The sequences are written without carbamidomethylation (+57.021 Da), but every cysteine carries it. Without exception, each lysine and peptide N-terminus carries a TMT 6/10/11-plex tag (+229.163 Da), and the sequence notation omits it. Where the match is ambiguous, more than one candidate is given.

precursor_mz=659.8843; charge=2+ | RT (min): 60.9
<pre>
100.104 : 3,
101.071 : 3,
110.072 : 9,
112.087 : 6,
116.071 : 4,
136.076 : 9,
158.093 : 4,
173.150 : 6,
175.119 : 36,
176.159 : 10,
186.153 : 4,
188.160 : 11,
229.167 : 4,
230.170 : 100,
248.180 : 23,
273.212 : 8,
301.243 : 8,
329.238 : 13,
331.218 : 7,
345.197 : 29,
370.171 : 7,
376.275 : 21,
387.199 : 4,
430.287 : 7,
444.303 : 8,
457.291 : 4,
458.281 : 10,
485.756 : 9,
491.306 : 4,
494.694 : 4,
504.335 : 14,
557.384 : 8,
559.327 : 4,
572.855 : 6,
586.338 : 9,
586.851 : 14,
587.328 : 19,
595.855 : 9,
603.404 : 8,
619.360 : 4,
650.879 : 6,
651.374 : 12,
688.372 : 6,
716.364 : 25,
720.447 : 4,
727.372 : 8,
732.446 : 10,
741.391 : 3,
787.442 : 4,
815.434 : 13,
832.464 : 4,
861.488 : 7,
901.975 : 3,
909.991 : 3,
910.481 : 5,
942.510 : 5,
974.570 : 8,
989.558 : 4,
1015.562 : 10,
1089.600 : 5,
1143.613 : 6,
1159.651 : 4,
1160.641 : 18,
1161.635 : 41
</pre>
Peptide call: DLEEVKQ, 99%
Modified residues: only the fixed ones | Formula: C52[13C]8H101N11[15N]2O19 | Matched intensity: 44% | Protein's organism: Bos taurus | Neutral mass: 1317.754 Da | Peptide ends: one end was not made by the enzyme
Fragment assignments: 504.335 = y2 +KQ | 603.404 = y3 +V | 732.446 = y4 +E | 861.488 = y5 +E | 974.570 = y6 +L | 345.197 = b1 +D | 458.281 = b2 +L | 587.328 = b3 +E | 716.364 = b4 +E | 815.434 = b5 +V | 586.851 = b6++ +K | 430.287 = a2 | 559.327 = a3 | 688.372 = a4 | 787.442 = a5 | 650.879 = precursor-H2O++ | 651.374 = precursor-NH3++ | 101.071 = Q immonium | 230.170 = whole tag

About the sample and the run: The specimen is from Bos taurus. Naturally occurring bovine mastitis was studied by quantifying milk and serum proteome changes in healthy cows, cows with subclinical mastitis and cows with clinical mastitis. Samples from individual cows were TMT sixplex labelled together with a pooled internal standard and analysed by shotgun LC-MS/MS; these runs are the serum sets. Experimental condition: material: serum. The proteins had been digested by trypsin. Recorded on Q Exactive.